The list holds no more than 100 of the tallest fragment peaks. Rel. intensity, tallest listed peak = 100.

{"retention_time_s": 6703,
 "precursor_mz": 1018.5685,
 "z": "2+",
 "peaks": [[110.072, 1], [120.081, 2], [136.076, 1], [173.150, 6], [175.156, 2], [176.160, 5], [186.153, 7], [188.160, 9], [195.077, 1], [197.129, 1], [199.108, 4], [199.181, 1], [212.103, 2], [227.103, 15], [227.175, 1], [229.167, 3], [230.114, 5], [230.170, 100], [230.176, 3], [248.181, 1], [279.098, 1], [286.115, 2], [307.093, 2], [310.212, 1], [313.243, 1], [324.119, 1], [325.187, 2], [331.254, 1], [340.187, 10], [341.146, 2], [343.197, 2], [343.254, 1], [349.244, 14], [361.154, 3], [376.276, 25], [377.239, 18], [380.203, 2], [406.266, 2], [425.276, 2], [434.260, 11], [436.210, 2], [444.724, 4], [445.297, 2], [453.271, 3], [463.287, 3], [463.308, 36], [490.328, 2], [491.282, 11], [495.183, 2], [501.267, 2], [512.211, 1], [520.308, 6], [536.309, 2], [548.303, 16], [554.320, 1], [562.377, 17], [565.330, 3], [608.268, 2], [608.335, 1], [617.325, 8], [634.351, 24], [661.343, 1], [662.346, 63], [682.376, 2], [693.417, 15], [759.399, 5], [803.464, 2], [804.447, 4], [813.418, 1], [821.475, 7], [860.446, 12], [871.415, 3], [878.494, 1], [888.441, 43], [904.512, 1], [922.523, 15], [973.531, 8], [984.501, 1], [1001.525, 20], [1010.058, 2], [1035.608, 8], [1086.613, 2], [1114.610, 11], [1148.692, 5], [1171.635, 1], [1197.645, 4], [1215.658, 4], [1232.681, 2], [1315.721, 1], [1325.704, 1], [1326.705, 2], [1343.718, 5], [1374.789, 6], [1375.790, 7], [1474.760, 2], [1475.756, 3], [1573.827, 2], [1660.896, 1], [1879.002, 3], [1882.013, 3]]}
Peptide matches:
1) (tmt)-FGGGNPELLTQMVSK(tmt) (prob. 0.99)
Elemental formula: C85[13C]8H152N20[15N]2O26S; Monoisotopic mass: 2035.1178 Da; Cleavages seen: 14 of 14; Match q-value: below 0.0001; Species: Homo sapiens; Precursor neutral mass: 2035.122 Da; Stretches of unproven order: none
Assignments: 120.081 immonium F, 199.108 int(PE-CO), 199.181 int(LL-CO), 212.103 int(NP), 227.103 int(PE), 227.175 int(LL), 230.114 int(TQ), 230.170 tag ion, 286.115 int(GGGN), 325.187 int(LTQ-H2O), 340.187 int(PEL), 341.146 int(NPE), 343.197 int(LTQ), 349.244 a1, 361.154 int(TQM), 376.276 y1, 377.239 b1, 406.266 a2, 434.260 b2, 445.297 y2-H2O, 453.271 int(PELL), 463.287 a3, 463.308 y2, 491.282 b3, 520.308 a4, 548.303 b4, 554.320 int(PELLT), 562.377 y3, 634.351 a5, 662.346 b5, 682.376 int(PELLTQ), 693.417 y4, 759.399 b6, 803.464 y5-H2O, 804.447 y5-NH3, 821.475 y5, 860.446 a7, 871.415 b7-NH3, 888.441 b7, 904.512 y6-H2O, 922.523 y6, 973.531 a8, 984.501 b8-NH3, 1001.525 b8, 1010.058 p-NH3++, 1035.608 y7, 1086.613 a9, 1114.610 b9, 1148.692 y8, 1197.645 b10-H2O, 1215.658 b10, 1315.721 a11, 1325.704 b11-H2O, 1326.705 b11-H2O 13C, 1343.718 b11, 1374.789 y10, 1375.790 y10 13C, 1474.760 b12, 1475.756 b12 13C, 1573.827 b13

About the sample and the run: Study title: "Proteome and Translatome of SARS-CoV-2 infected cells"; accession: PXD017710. Material from Homo sapiens was analysed. Recorded for this sample: run type: fraction series; material: cells; fraction: 7. Protease: trypsin. MS/MS on Q Exactive HF, fragmentation by HCD.